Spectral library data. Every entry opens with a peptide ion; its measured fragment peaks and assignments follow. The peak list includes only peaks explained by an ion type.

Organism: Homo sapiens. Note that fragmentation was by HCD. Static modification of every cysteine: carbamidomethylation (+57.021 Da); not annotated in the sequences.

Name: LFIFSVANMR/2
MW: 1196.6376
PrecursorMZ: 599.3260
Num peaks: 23
120.0806 692 Imm-F
158.0925 13 y1-NH3+
175.1185 82 y1+
233.1640 999 a2+
261.1588 897 b2+
289.1323 29 y2-NH3+
306.1574 15 y2+
330.1801 38 IFS-H2O internal
348.1887 24 IFS internal
374.2429 101 b3+
403.1736 28 y3-NH3+
412.7057 14 y7++
420.2019 59 y3+
474.2159 16 y4-NH3+
491.2367 194 y4+
590.3072 187 y5+
659.3260 13 y6-H2O+
677.3377 694 y6+
806.3887 44 y7-H2O+
807.3754 29 y7-NH3+
824.4054 996 y7+
937.4885 678 y8+
1084.5596 81 y9+
Reliability: 99%

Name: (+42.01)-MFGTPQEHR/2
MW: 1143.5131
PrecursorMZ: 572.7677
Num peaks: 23
120.0817 706 Imm-F
146.0647 51 a1+
159.0770 31 GT internal
174.0592 49 b1+
175.1204 220 y1+
205.0987 124 FG internal
306.1461 53 FGT internal
312.1780 178 y2+
321.1295 235 b2+
333.6724 478 y5++
355.1659 64 PQE internal
375.1916 137 y6-H2O++
378.1508 174 b3+
384.1992 40 y6++
403.7009 70 y7-H2O++
441.2236 31 y3+
477.2365 156 y8-H2O++
486.2375 54 y8++
569.2841 76 y4+
666.3354 999 y5+
767.3843 129 y6+
824.4067 530 y7+
971.4764 150 y8+
Reliability: 99%

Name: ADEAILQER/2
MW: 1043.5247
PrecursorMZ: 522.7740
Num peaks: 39
157.1348 23 AI-CO internal
158.0933 13 y1-NH3+
159.0773 189 a2+
169.0619 10 b2-H2O+
173.0930 24 EA-CO internal
175.1200 163 y1+
185.1302 23 AI internal
187.0724 425 b2+
201.0881 131 EA internal
217.0833 47 DE-CO internal
242.1509 29 LQ internal
245.0779 121 DE internal
258.1096 22 QE internal
273.1565 12 y4++
287.1358 24 y2-NH3+
288.1208 13 a3+
296.1615 30 EAI-H2O internal
298.1051 75 b3-H2O+
304.1631 103 y2+
314.1730 26 EAI internal
316.1159 402 b3+
359.1572 13 a4+
369.1426 63 b4-H2O+
371.1941 24 LQE internal
387.1533 234 b4+
414.2086 24 y3-H2O+
415.1923 48 y3-NH3+
429.1999 31 DEAI internal
432.2230 308 y3+
472.2419 37 a5+
500.2375 25 b5+
528.2786 50 y4-NH3+
545.3074 999 y4+
641.3680 22 y5-NH3+
658.3920 666 y5+
712.4032 13 y6-NH3+
729.4297 534 y6+
840.4669 37 y7-H2O+
858.4730 260 y7+
Reliability: 99%

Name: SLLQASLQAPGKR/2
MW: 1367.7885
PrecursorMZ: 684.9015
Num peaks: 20
155.0815 56 PG internal
173.1284 506 a2+
175.1192 448 y1+
186.1241 62 GK internal
201.1232 704 b2+
242.1503 405 LQ internal
314.2065 326 b3+
457.2853 585 y4+
464.2680 78 y9++
513.3072 88 b5+
519.2953 289 y10-H2O++
519.7900 160 y10-NH3++
528.3171 527 y5+
584.8436 494 y11++
656.3845 397 y6+
713.4166 102 b7+
769.4678 366 y7+
856.5034 999 y8+
927.5356 914 y9+
1055.5975 620 y10+
Reliability: 99%

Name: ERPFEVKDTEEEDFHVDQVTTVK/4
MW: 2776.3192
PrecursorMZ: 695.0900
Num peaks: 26
102.0554 146 a1+
110.0716 999 Imm-H
120.0810 301 Imm-F
129.1024 988 y1-H2O+
130.0863 409 y1-NH3+
147.1127 709 y1+
246.1805 154 y2+
501.2559 191 b8++
513.7842 176 y9++
587.3167 287 y10++
630.2827 156 b15+++
659.3143 473 b5+
673.9870 145 y17+++
690.5858 176 p-H2O++++
690.8306 203 p-NH3++++
701.6484 121 b17+++
730.3876 125 a6+
744.3358 159 b18+++
758.3843 458 b6+
790.4286 347 y7+
802.8564 420 b13++
838.3922 147 y14++
876.3929 142 b14++
888.9142 158 y15++
889.4997 364 y8+
946.4313 364 y16++
Reliability: 90%

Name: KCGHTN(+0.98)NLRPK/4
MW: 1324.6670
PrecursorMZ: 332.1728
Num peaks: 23
110.0713 992 Imm-H
112.0870 184 Imm-R-NH3
129.1021 999 y1-H2O+
130.0861 441 y1-NH3+
133.0426 136 Imm-C(cam)
147.1126 499 y1+
226.1546 228 y2-H2O+
227.1383 120 y2-NH3+
233.5963 157 b4-NH3++
244.1649 373 y2+
284.1212 108 b5-NH3++
314.2016 138 y5++
341.6346 91 b6-NH3++
355.1180 177 CGH internal
363.1992 82 y6-NH3++
371.7138 117 y6++
383.2402 92 y3-NH3+
384.2339 113 NLR internal
400.2659 270 y3+
466.1868 99 b4-NH3+
513.3554 212 y4+
627.3920 296 y5+
742.4175 98 y6+
Reliability: 98%